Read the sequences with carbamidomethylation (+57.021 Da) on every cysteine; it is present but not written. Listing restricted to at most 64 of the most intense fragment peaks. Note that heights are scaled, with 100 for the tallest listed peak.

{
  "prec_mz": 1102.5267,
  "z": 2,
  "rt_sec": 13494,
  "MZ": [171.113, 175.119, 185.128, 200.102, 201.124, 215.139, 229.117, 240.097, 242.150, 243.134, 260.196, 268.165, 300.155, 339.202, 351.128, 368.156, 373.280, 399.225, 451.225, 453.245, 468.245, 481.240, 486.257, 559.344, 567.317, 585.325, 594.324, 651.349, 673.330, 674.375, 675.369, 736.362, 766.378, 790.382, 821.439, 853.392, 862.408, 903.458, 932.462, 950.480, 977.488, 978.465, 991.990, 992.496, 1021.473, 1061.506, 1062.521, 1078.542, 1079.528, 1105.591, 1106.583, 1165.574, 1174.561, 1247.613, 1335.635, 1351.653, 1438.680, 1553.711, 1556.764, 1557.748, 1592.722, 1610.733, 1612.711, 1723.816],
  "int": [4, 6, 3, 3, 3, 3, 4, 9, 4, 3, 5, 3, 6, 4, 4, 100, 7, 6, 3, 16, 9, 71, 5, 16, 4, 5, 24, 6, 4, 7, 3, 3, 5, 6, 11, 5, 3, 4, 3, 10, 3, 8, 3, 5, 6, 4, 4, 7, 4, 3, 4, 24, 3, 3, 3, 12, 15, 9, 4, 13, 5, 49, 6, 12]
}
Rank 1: [-17.0265]-QQQLLGDSWSQEFDGELIK
Probability: 0.99
Modifications: cyclisation to pyroglutamate on the N-terminus | Chemical formula: C98H146N24O34 | Calculated mass: 2203.0433 Da | Error: -2.0 ppm | Explained intensity: 76% | Cleavages seen: 15 of 18 | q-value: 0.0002 | Precursor neutral mass: 2203.039 Da
Peak labels:
- 171.11: int LG
- 215.14: int EL-CO
- 240.10: b2+
- 242.15: int QL
- 243.13: int EL
- 260.20: y2+
- 300.16: int GEL
- 351.13: b3-NH3+
- 368.16: b3+
- 373.28: y3+
- 399.23: int LLGD
- 453.25: a4+
- 481.24: b4+
- 559.34: y5+
- 594.32: b5+
- 651.35: b6+
- 674.38: y6+
- 766.38: b7+
- 821.44: y7+
- 862.41: y15++
- 932.46: y8-H2O+
- 950.48: y8+
- 1021.47: b9-H2O+
- 1061.51: y9-NH3+
- 1078.54: y9+
- 1165.57: y10+
- 1351.65: y11+
- 1438.68: y12+
- 1553.71: y13+
- 1592.72: y14-H2O+
- 1610.73: y14+
- 1723.82: y15+

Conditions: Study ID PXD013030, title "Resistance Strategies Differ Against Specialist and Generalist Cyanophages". Recorded for this sample: organism: Synechococcus; treatment: uninfected. Proteins were cut into peptides with trypsin. Spectra were recorded on Q Exactive using HCD fragmentation.